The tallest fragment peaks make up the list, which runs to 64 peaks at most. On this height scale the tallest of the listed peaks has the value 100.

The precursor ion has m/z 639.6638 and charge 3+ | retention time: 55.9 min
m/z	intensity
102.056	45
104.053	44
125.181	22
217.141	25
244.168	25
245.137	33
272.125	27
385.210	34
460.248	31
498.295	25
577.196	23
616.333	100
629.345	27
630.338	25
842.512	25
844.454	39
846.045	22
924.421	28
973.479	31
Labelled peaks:
imm. E	102.056
imm. M	104.053
y2	244.168
b3	272.125
b4	385.210
y4	460.248
b5	498.295
y6	616.333
b6	629.345
y8	844.454
y9	973.479
Candidates:
1. AAELLMLMAEDLGVDTPK [99%]
PTMs: none
Error: +3.2 ppm
Explained intensity: 68%
Cleavages seen: 9 of 17
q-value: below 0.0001
Precursor neutral mass: 1915.970 Da

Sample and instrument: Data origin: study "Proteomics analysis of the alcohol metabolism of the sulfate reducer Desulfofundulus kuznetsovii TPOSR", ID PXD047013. Origin (species): Desulfofundulus sp. TPOSR. Experimental condition: strain: TPOSR (DSM 110707); genome: GCF_011393055.1; material: cells; treatment: lactate (20 mM) as electron donor; time: mid-exponential phase. Digestion enzyme: trypsin. Peptides were fragmented with HCD and the spectra were recorded on Orbitrap Exploris 480.